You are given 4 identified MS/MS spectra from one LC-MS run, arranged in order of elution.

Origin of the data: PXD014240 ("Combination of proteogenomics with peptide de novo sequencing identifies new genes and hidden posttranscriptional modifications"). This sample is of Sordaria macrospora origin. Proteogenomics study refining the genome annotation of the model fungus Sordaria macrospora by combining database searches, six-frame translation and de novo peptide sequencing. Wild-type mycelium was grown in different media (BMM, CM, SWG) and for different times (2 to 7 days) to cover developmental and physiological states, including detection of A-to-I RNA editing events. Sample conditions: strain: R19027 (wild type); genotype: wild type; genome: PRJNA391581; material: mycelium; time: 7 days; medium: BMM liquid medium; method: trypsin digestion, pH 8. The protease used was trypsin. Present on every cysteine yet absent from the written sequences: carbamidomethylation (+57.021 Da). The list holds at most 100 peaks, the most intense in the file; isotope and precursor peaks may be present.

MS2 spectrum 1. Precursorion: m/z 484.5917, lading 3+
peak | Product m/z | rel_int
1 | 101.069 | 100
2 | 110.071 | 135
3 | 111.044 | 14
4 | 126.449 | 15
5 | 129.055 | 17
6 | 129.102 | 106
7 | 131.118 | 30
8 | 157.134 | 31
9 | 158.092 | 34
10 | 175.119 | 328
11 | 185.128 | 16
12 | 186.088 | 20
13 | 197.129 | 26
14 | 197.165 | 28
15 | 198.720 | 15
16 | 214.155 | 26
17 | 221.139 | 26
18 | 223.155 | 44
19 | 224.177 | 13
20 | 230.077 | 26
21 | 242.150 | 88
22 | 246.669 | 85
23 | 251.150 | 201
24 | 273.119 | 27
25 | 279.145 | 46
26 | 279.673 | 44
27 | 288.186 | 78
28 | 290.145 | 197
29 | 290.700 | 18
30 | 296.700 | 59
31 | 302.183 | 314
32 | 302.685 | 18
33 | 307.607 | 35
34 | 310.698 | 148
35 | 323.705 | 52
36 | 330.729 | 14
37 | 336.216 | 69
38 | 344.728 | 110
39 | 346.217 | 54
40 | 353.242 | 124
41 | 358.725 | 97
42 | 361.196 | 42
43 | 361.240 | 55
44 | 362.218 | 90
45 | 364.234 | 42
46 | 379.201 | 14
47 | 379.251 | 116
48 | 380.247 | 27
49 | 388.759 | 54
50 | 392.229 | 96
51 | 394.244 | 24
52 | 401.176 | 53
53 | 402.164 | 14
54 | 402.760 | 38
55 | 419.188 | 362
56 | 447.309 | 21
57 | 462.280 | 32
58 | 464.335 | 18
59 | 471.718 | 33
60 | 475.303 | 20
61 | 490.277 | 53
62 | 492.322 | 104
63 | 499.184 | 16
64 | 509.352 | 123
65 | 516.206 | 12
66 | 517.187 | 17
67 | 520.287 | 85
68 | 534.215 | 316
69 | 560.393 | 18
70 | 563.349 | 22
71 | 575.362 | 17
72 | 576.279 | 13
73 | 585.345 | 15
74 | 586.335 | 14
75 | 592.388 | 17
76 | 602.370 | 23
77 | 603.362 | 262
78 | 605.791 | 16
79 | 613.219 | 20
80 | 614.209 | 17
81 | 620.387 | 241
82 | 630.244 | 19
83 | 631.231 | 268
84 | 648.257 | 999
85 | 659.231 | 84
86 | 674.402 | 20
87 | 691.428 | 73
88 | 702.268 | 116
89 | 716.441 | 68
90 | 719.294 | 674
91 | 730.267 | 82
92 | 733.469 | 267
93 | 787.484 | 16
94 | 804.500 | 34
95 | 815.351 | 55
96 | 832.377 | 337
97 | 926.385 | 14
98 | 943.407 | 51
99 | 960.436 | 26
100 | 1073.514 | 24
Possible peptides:
#1 KIHLQLANDEDR	confident, 99%
Modifications: none
Theoretical neutral mass: 1450.7528 Da
Intensity explained: 73%
Measured neutral mass: 1450.753 Da
Fragment assignments: y_1 +R at 175.119; y_2 +D at 290.145; y_3 +E at 419.188; y_4 +D at 534.215; y_5 +N at 648.257; y_6 +A at 719.294; y_7 +L at 832.377; y_8 +Q at 960.436; y_9 +L at 1073.514; y_10²⁺ +H at 605.791; b_4²⁺ at 246.669; b_5 +Q at 620.387; b_5²⁺ at 310.698; b_6 +L at 733.469; b_7 +A at 804.500; b_7²⁺ at 402.760; y_1-NH3 at 158.092; y_2-NH3 at 273.119; y_3-H2O at 401.176; y_3-NH3 at 402.164; y_4-H2O at 516.206; y_4-NH3 at 517.187; y_5-H2O at 630.244; y_5-NH3 at 631.231; y_6-NH3 at 702.268; y_7-NH3 at 815.351; y_8-NH3 at 943.407; y_8-H2O²⁺ at 471.718; b_2-H2O at 224.177; b_3-NH3 at 362.218; b_4-NH3 at 475.303; b_5-H2O at 602.370; b_5-NH3 at 603.362; b_5-NH3²⁺ at 302.183; b_6-NH3 at 716.441; b_6-NH3²⁺ at 358.725; b_7-NH3 at 787.484; b_7-NH3²⁺ at 394.244; a_5 at 592.388; int(LA-CO) at 157.134; int(LA) at 185.128; int(AN) at 186.088; int(LQ-CO) at 214.155; int(IH-CO) at 223.155; int(ND) at 230.077; int(LQ) at 242.150; int(IH) at 251.150; int(IHL) at 364.234; imm(H) at 110.071; b_5-NH3²⁺ 13C at 302.685

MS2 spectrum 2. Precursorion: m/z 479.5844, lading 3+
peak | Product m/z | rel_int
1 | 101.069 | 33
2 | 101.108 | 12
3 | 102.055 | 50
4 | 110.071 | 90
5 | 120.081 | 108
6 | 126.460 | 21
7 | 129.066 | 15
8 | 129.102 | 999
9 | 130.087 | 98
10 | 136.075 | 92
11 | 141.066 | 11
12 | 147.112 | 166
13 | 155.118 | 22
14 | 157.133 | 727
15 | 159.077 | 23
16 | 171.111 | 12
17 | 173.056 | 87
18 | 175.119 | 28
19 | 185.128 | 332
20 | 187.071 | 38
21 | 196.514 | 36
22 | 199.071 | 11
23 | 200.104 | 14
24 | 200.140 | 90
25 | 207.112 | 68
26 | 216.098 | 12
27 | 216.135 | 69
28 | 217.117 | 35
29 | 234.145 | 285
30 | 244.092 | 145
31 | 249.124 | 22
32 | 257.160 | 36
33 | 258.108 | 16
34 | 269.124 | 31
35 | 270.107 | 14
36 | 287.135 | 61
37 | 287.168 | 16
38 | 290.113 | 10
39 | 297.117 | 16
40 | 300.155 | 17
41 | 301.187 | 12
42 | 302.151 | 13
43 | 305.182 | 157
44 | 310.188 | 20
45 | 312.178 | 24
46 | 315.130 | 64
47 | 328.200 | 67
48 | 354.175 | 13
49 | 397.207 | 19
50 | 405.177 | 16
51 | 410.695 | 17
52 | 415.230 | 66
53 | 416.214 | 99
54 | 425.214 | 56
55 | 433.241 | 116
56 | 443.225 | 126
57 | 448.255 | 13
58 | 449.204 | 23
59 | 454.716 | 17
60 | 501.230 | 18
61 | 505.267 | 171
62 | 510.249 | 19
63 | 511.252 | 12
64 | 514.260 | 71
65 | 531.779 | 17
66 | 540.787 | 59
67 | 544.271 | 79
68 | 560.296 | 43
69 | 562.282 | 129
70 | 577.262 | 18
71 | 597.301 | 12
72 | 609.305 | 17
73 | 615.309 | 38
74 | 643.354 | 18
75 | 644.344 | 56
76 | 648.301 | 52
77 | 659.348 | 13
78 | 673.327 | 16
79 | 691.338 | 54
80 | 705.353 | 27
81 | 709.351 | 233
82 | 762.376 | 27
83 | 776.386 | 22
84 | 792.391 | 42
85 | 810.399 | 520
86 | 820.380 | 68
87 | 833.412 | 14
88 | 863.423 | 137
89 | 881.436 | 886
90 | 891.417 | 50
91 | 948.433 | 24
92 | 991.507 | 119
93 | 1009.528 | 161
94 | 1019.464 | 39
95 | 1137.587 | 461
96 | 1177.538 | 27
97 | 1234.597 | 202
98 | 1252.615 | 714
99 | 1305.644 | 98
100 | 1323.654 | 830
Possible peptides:
#1 LADGAKATFEQASK	confident, 99%
Modifications: none
Theoretical neutral mass: 1435.7307 Da
Intensity explained: 86%
Measured neutral mass: 1435.731 Da
Fragment assignments: y_1 +K at 147.112; y_2 +S at 234.145; y_3 +A at 305.182; y_4 +Q at 433.241; y_5 +E at 562.282; y_6 +F at 709.351; y_7 +T at 810.399; y_8 +A at 881.436; y_9 +K at 1009.528; y_9²⁺ at 505.267; y_10²⁺ +A at 540.787; y_11 +G at 1137.587; y_12 +D at 1252.615; y_13 +A at 1323.654; b_2 +LA at 185.128; b_3 +D at 300.155; y_1-H2O at 129.102; y_1-NH3 at 130.087; y_2-H2O at 216.135; y_2-NH3 at 217.117; y_3-H2O at 287.168; y_4-H2O at 415.230; y_4-NH3 at 416.214; y_5-H2O at 544.271; y_6-H2O at 691.338; y_7-H2O at 792.391; y_8-H2O at 863.423; y_10-H2O²⁺ at 531.779; y_11-H2O²⁺ at 560.296; y_12-H2O at 1234.597; y_13-H2O at 1305.644; a_2 at 157.133; int(GA) at 129.066; int(AS-H2O) at 141.066; int(AS) at 159.077; int(DG) at 173.056; int(AD) at 187.071; int(QA) at 200.104; int(AK) at 200.140; int(ADG) at 244.092; int(TF) at 249.124; int(GAK) at 257.160; int(EQ) at 258.108; int(QAS-H2O) at 269.124; int(QAS) at 287.135; int(KAT) at 301.187; int(ADGA) at 315.130; int(GAKA) at 328.200; int(FEQ) at 405.177; int(KATF) at 448.255; int(ATFE) at 449.204; imm(Q) at 101.069; imm(K) at 101.108; imm(E) at 102.055; imm(F) at 120.081

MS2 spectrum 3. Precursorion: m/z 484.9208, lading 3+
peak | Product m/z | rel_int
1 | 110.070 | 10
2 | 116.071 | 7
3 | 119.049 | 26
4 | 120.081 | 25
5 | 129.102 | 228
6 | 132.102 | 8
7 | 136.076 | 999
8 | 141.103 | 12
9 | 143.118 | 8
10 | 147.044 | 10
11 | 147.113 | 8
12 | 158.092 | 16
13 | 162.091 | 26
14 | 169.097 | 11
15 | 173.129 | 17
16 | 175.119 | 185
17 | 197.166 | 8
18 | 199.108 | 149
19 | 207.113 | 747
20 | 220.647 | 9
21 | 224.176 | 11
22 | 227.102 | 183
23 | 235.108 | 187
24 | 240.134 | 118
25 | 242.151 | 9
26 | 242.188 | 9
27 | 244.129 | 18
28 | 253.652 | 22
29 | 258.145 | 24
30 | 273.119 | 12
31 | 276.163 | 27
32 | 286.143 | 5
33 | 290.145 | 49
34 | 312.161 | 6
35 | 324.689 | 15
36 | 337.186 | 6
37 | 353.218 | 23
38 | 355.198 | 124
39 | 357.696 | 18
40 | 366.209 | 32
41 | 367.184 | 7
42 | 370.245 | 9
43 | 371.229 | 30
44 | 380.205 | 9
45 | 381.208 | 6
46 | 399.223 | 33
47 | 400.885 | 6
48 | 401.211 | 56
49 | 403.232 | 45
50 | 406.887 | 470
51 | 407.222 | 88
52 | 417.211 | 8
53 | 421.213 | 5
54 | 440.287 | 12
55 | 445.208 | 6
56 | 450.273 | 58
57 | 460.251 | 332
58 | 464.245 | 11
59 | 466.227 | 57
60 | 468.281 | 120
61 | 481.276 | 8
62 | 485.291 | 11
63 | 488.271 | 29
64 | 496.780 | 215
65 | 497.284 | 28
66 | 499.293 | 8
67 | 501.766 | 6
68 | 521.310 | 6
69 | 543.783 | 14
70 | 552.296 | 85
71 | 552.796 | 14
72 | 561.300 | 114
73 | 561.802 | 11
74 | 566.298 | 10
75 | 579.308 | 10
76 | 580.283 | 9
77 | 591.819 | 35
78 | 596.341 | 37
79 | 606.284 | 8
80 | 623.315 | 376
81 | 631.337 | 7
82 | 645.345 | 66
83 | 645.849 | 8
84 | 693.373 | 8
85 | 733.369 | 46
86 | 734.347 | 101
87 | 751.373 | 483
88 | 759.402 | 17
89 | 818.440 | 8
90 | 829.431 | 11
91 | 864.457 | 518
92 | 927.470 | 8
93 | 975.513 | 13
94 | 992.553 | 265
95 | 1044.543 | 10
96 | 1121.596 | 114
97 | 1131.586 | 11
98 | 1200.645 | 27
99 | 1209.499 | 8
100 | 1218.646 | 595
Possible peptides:
#1 YAPEKIQYGIDR	confident, 99%
Modifications: none
Theoretical neutral mass: 1451.7409 Da
Intensity explained: 88%
Measured neutral mass: 1451.741 Da
Fragment assignments: y_1 +R at 175.119; y_2 +D at 290.145; y_3 +I at 403.232; y_4 +G at 460.251; y_5 +Y at 623.315; y_5²⁺ at 312.161; y_6 +Q at 751.373; y_7 +I at 864.457; y_8 +K at 992.553; y_8²⁺ at 496.780; y_9 +E at 1121.596; y_9²⁺ at 561.300; y_10 +P at 1218.646; y_10³⁺ at 406.887; y_11²⁺ +A at 645.345; b_2 +YA at 235.108; y_1-NH3 at 158.092; y_2-NH3 at 273.119; y_5-NH3 at 606.284; y_6-H2O at 733.369; y_6-NH3 at 734.347; y_6-H2O²⁺ at 367.184; y_8-NH3²⁺ at 488.271; y_9-H2O²⁺ at 552.296; y_10-H2O at 1200.645; a_2 at 207.113; int(AP-CO) at 141.103; int(AP) at 169.097; int(PE-CO) at 199.108; int(PE) at 227.102; int(EK-H2O) at 240.134; int(IQ) at 242.151; int(KI) at 242.188; int(EK) at 258.145; int(PEK-H2O) at 337.186; int(EKI-H2O) at 353.218; int(PEK) at 355.198; int(KIQ) at 370.245; int(EKI) at 371.229; int(PEKI) at 468.281; int(PEKIQ) at 596.341; int(PEKIQY) at 759.402; imm(Y) at 136.076; y_10³⁺ 13C at 407.222; y_8²⁺ 13C at 497.284; y_9-H2O²⁺ 13C at 552.796; y_9²⁺ 13C at 561.802; y_11²⁺ 13C at 645.849

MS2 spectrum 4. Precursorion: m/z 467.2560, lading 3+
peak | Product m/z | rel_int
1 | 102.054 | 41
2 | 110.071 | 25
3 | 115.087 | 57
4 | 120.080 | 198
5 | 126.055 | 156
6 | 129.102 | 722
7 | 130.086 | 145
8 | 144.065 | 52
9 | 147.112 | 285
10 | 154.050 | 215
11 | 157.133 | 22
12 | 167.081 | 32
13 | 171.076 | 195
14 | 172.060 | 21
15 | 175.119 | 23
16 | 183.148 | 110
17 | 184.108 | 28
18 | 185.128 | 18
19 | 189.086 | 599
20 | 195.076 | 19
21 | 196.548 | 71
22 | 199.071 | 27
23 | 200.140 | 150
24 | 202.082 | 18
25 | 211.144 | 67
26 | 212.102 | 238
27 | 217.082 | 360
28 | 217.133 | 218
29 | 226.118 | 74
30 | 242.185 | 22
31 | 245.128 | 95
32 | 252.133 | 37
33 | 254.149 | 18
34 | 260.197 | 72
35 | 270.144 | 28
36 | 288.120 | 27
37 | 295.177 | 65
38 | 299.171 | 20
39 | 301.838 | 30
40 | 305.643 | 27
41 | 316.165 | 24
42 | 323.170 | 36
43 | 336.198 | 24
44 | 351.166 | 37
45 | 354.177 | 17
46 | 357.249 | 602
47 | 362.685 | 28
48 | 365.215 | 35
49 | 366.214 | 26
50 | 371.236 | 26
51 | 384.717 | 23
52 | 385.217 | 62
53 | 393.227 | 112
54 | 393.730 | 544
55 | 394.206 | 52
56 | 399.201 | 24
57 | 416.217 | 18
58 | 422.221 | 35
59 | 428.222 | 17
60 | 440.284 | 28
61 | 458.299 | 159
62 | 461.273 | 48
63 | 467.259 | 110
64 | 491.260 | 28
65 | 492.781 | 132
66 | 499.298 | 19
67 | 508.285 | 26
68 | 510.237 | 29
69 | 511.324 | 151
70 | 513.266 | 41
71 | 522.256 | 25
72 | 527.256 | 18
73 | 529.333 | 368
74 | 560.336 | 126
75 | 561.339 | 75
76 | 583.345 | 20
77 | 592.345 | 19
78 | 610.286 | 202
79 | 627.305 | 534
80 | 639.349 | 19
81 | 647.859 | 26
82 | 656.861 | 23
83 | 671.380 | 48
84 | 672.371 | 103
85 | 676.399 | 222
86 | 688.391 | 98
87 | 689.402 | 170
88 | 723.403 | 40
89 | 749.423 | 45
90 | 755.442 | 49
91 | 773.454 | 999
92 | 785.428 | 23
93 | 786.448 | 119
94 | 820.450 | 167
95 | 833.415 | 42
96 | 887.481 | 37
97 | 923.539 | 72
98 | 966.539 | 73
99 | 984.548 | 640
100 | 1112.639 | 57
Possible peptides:
#1 SEAKPNPFATPLK	confident, 99%
Modifications: none
Theoretical neutral mass: 1398.7507 Da
Intensity explained: 70%
Measured neutral mass: 1398.746 Da
Fragment assignments: y_1 +K at 147.112; y_2 +L at 260.197; y_3 +P at 357.249; y_4 +T at 458.299; y_5 +A at 529.333; y_6 +F at 676.399; y_7 +P at 773.454; y_8 +N at 887.481; y_9 +P at 984.548; y_9²⁺ at 492.781; y_10 +K at 1112.639; y_11²⁺ +A at 592.345; y_12²⁺ +E at 656.861; b_2 +SE at 217.082; b_3 +A at 288.120; b_4 +K at 416.217; b_5 +P at 513.266; b_6 +N at 627.305; b_7²⁺ +P at 362.685; b_10²⁺ +FAT at 522.256; y_1-H2O at 129.102; y_1-NH3 at 130.086; y_2-H2O at 242.185; y_4-H2O at 440.284; y_5-H2O at 511.324; y_7-H2O at 755.442; y_9-H2O at 966.539; y_11-H2O²⁺ at 583.345; y_12-H2O²⁺ at 647.859; b_2-H2O at 199.071; b_6-NH3 at 610.286; b_6-NH3²⁺ at 305.643; b_7-NH3²⁺ at 354.177; a_2 at 189.086; p³⁺ at 467.259; int(PL-CO) at 183.148; int(PN-CO) at 184.108; int(AK) at 200.140; int(PL) at 211.144; int(PN) at 212.102; int(PF-CO) at 217.133; int(PF) at 245.128; int(ATP-H2O) at 252.133; int(ATP) at 270.144; int(PFA) at 316.165; imm(E) at 102.054; imm(F) at 120.080